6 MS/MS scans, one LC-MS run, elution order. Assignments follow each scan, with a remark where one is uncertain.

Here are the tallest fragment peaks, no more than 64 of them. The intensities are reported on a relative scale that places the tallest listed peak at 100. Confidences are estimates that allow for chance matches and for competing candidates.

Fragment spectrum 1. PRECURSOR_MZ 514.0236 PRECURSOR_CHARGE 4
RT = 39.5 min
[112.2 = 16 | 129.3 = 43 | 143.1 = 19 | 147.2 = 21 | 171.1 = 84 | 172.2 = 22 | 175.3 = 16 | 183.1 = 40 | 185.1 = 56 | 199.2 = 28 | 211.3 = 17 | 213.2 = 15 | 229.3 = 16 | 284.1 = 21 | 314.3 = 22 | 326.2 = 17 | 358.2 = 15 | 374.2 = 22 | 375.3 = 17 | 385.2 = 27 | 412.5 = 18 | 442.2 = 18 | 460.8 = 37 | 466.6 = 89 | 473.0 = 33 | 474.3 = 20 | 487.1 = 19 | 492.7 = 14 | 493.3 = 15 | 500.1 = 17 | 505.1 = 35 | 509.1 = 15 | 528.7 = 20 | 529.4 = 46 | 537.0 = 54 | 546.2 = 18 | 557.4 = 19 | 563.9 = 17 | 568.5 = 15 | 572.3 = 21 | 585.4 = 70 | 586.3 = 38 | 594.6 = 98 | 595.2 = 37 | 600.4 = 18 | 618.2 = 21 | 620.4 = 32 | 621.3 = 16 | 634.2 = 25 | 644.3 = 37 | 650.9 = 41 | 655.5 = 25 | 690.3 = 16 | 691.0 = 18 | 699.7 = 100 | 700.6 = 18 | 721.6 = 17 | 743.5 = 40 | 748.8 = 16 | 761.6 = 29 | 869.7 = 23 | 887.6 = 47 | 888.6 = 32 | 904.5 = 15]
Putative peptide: VVDGLGNPIDGKGPIQSTER as its M+1 isotope, 98%
Molecular formula: C87H146N26O31 | Share of listed intensity explained: 32%
Ion assignments: 171.1 a2, 175.3 y1, 199.2 b2, 314.3 b3, 474.3 y4-H2O, 537.0 y10^2, 594.6 y11^2, 620.4 y5, 621.3 y5 iso1, 650.9 y12^2, 655.5 b7, 699.7 y13^2, 887.6 y8, 888.6 y8 iso1

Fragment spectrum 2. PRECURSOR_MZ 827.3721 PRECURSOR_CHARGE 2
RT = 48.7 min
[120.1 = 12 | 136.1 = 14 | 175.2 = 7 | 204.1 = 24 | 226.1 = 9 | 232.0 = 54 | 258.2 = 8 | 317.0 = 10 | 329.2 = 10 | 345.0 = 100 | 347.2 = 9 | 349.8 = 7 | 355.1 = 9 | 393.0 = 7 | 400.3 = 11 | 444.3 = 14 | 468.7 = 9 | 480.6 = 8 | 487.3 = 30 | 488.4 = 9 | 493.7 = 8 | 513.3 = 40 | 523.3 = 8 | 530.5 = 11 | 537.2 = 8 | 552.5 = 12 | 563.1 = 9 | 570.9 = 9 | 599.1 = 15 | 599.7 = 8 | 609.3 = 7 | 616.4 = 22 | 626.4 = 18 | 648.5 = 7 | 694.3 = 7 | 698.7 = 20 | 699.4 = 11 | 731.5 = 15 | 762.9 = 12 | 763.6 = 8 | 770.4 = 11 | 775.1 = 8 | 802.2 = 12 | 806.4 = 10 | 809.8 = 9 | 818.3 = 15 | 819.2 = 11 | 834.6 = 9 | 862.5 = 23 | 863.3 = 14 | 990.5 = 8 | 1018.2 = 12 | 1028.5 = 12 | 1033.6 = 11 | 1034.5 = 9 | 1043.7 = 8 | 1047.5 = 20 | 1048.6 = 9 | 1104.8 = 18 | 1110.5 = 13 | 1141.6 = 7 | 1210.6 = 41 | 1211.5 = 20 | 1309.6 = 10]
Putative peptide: C(cam)ALVYGQMN(deam)ESPGAR, 99%
Molecular formula: C68H108N20O24S2 | Share of listed intensity explained: 49%
Ion assignments: 136.1 imm Y, 175.2 y1, 204.1 a2, 232.0 b2, 345.0 b3, 400.3 y4, 444.3 b4, 487.3 y5, 488.4 y5 iso1, 616.4 y6, 731.5 y7, 818.3 precursor-H2O^2, 862.5 y8, 863.3 y8 iso1, 990.5 y9, 1047.5 y10, 1048.6 y10 iso1, 1210.6 y11, 1211.5 y11 iso1, 1309.6 y12

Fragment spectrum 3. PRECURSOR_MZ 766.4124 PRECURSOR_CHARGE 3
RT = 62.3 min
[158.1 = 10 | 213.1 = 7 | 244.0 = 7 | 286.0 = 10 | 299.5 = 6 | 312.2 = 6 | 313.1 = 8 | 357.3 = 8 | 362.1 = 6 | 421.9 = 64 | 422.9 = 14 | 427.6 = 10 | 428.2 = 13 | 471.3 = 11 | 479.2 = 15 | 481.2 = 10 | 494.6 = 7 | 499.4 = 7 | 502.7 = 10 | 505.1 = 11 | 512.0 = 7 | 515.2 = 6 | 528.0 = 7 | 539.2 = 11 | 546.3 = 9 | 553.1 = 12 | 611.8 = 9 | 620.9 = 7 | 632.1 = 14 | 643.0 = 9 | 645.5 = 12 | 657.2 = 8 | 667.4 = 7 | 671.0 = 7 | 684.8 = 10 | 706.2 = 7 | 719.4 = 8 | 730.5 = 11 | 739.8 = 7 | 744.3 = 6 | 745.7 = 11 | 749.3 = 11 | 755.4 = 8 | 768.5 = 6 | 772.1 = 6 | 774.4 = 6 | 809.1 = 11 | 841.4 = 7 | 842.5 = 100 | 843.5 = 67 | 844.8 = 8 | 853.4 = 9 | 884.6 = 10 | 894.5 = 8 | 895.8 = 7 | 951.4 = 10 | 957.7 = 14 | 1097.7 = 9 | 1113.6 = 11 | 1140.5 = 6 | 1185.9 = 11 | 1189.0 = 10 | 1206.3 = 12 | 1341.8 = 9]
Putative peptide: ADGLAAGKGVTVAETLPEAEAAVR as its M+1 isotope, 99%
Molecular formula: C98H166N28O35 | Share of listed intensity explained: 46%
Ion assignments: 244.0 b3, 357.3 b4, 421.9 y8^2, 428.2 b5, 471.3 b11^2 or a6, 481.2 b6-H2O, 499.4 b6, 512.0 b12-H2O^2, 620.9 b14^2, 667.4 b8-NH3, 745.7 y7, 841.4 b18^2, 842.5 y8, 843.5 y8 iso1, 1113.6 y23^2, 1185.9 y11, 1341.8 b15

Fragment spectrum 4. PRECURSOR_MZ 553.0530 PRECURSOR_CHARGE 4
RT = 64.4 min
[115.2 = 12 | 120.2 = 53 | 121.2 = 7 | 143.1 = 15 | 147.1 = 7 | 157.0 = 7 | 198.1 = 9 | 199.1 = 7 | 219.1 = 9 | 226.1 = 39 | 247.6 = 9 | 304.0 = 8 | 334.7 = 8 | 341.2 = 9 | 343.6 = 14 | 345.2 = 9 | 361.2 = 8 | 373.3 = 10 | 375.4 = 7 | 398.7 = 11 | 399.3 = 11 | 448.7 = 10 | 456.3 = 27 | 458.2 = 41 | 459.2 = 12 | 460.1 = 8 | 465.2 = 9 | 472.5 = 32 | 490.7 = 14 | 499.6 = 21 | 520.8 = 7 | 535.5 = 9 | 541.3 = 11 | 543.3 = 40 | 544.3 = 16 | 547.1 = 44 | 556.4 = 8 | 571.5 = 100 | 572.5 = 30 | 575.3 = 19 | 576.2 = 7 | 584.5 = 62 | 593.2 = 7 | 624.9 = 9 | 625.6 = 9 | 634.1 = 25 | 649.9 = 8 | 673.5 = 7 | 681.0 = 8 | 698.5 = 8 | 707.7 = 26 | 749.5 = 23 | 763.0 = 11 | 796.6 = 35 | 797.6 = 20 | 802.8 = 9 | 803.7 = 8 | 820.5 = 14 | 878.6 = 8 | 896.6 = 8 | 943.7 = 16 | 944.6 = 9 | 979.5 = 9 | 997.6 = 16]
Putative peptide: RSTILPQFVGITFGVHN(deam)GHK, 98%
Molecular formula: C101H157N29O27 | Share of listed intensity explained: 54%
Ion assignments: 120.2 imm F, 147.1 y1, 334.7 b6^2, 341.2 y3, 345.2 b3, 375.4 y7^2, 456.3 y4, 472.5 b8^2, 547.1 y15^3 or y10-H2O^2, 571.5 b5, 572.5 b5 iso1, 584.5 y11^2, 593.2 y5, 634.1 y12^2, 707.7 y13^2, 749.5 y7, 796.6 b7, 797.6 b7 iso1, 878.6 y8-H2O, 896.6 y8, 943.7 b8, 944.6 b8 iso1, 979.5 y9-H2O, 997.6 y9

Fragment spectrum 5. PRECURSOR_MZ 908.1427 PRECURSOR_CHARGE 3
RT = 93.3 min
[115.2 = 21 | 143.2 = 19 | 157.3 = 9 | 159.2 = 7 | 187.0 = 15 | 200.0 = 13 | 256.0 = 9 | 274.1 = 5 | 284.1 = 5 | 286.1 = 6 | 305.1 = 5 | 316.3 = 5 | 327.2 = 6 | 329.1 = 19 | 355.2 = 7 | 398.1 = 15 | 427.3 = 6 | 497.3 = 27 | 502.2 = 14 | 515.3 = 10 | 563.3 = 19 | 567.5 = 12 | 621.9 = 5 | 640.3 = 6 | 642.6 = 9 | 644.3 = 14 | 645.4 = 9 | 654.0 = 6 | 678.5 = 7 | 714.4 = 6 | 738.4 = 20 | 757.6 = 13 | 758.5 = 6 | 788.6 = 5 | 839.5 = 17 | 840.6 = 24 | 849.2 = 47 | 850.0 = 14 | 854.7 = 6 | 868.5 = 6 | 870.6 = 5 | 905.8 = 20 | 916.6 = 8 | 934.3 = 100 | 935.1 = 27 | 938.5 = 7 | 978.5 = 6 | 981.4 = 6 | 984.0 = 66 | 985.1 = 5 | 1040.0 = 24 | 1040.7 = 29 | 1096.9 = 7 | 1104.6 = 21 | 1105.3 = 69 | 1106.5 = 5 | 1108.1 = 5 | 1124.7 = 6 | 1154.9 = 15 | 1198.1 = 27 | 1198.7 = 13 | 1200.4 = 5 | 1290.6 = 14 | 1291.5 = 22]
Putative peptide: (carb)-VGESVEIVGIRPTTTTTVTGVEMFR, 85%
Molecular formula: C117H196N32O40S | Share of listed intensity explained: 55%
Ion assignments: 115.2 a1, 143.2 b1, 157.3 y1-H2O, 200.0 b2, 305.1 y2-NH3, 329.1 b3, 398.1 b4-H2O, 497.3 b5-H2O, 515.3 b5, 640.3 b12^2, 644.3 b6, 738.4 y6, 757.6 b7, 758.5 b7 iso1, 839.5 y7, 849.2 y15^2, 905.8 y16^2, 934.3 y17^2, 938.5 y8, 984.0 y18^2 or b19-H2O^2, 1040.0 y19^2, 1104.6 y20^2, 1198.1 y22^2, 1290.6 y24^2

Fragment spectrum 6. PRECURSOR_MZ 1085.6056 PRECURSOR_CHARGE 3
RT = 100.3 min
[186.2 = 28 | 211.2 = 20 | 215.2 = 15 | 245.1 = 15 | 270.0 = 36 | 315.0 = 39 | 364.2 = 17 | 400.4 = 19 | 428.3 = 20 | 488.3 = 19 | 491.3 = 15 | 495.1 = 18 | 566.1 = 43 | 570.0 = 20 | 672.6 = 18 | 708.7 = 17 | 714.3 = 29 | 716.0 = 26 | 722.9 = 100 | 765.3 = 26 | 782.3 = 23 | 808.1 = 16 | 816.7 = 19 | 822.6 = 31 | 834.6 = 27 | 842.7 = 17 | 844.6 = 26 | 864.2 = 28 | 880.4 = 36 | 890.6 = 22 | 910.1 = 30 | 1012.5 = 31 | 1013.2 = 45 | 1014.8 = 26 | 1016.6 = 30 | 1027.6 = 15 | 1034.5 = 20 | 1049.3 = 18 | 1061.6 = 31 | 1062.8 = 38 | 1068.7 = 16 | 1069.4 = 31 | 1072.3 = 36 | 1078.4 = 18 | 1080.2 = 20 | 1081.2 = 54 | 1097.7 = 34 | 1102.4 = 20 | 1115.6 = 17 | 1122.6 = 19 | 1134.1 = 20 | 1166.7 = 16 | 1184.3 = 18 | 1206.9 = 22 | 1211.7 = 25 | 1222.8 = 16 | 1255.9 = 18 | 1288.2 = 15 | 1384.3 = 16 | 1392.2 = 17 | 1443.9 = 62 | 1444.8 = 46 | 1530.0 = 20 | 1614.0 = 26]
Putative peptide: none found

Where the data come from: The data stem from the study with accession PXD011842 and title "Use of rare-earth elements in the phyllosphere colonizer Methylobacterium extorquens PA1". Sample species: Methylorubrum extorquens PA1. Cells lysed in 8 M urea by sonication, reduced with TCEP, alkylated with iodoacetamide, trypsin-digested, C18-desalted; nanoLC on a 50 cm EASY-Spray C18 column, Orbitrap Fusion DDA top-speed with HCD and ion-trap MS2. Recorded for this sample: strain: PA1; material: bacterial cells. Peptides were generated by digestion with trypsin. How were the spectra acquired? On Orbitrap Fusion, using HCD. Low-resolution MS/MS; allow 0.5 m/z on fragment masses.